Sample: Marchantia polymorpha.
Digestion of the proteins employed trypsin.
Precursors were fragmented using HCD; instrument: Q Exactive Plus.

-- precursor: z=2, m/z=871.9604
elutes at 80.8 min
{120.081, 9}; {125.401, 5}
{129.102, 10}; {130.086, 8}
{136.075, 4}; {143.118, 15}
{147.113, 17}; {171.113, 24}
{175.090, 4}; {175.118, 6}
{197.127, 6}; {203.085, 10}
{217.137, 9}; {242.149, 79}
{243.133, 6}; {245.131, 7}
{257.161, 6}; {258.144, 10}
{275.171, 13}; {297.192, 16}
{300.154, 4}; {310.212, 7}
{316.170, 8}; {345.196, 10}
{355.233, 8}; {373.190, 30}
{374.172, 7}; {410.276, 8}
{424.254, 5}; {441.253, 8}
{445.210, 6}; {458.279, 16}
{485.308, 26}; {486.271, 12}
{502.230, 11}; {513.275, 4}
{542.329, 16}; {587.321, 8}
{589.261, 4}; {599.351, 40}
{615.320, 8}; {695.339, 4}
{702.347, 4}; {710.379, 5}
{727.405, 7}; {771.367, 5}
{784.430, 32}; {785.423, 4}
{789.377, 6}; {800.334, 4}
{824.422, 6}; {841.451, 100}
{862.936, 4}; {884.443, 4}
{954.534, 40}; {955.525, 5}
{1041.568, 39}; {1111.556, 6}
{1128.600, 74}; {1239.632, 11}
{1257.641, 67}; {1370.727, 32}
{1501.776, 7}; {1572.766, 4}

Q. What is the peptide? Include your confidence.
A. GIAMLESSLGGQGGPLQK
Probability: 99%

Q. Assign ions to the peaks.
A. 129.102 y1-H2O | 130.086 y1-NH3 | 143.118 a2 | 147.113 y1 | 171.113 b2 | 175.090 int AM-CO | 203.085 int AM | 217.137 int ML-CO | 242.149 b3 | 243.133 int LE | 245.131 int ML | 257.161 y2-H2O | 258.144 y2-NH3 | 275.171 y2 | 316.170 int IAM | 345.196 a4 | 373.190 b4 | 374.172 int MLE | 445.210 int AMLE | 458.279 a5 | 485.308 y4 | 486.271 b5 | 542.329 y5 | 587.321 a6 | 599.351 y6 | 615.320 b6 | 702.347 b7 | 710.379 y7-NH3 | 727.405 y7 | 771.367 b8-H2O | 784.430 y8 | 789.377 b8 | 824.422 y9-NH3 | 841.451 y9 | 954.534 y10 | 1041.568 y11 | 1128.600 y12 | 1239.632 y13-H2O | 1257.641 y13 | 1370.727 y14 | 1501.776 y15